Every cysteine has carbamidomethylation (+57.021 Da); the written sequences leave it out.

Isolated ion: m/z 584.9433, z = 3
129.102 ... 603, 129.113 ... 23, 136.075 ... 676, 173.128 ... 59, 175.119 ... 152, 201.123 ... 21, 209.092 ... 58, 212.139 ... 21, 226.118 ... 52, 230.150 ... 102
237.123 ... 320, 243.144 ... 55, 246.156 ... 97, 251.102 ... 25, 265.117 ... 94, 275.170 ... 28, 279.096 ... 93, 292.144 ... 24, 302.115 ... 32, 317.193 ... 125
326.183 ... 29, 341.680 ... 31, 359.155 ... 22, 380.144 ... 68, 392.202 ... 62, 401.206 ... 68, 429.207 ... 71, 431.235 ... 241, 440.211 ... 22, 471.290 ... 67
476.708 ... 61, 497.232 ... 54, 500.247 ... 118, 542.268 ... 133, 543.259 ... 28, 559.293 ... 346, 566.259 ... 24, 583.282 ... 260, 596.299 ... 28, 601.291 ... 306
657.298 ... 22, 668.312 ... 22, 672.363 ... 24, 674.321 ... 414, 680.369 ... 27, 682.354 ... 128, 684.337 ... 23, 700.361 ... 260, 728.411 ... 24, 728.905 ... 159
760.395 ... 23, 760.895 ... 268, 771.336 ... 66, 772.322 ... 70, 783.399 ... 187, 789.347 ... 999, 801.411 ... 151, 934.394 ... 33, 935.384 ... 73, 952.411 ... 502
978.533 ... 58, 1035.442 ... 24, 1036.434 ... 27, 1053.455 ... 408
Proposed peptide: NKGEATVTYDDQNAAR
ID confidence: highly likely, 95%
Other contenders: none
Theoretical neutral mass: 1751.8075 Da
Error: +0.4 ppm
Bond coverage: 13 of 15
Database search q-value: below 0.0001
Order not shown by the fragments: N1-K2, G3-E4
Assigned peaks:
- immonium R, 129.113
- immonium Y, 136.075
- internal TV-CO, 173.128
- y1, 175.119
- internal TV, 201.123
- b2-NH3, 226.118
- internal TY-CO, 237.123
- b2, 243.144
- y2, 246.156
- internal YD-CO, 251.102
- internal TY, 265.117
- internal YD, 279.096
- b6-H2O++, 292.144
- y3, 317.193
- b7-H2O++, 341.680
- internal GEAT, 359.155
- internal TYD, 380.144
- b8-H2O++, 392.202
- b8++, 401.206
- b4, 429.207
- y4, 431.235
- y8++, 476.708
- b5, 500.247
- y5-NH3, 542.268
- y5, 559.293
- b6-H2O, 583.282
- b6, 601.291
- y6-NH3, 657.298
- a7, 672.363
- y6, 674.321
- b7-H2O, 682.354
- b7, 700.361
- y7-H2O, 771.336
- y7-NH3, 772.322
- b8-H2O, 783.399
- y7, 789.347
- b8, 801.411
- y8-H2O, 934.394
- y8-NH3, 935.384
- y8, 952.411
- y9-H2O, 1035.442
- y9-NH3, 1036.434
- y9, 1053.455

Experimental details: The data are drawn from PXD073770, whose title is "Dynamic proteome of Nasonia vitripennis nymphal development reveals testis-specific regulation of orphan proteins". Taxonomy: Nasonia vitripennis. The peptides come from proteins digested with trypsin. Data were collected on Q Exactive HF.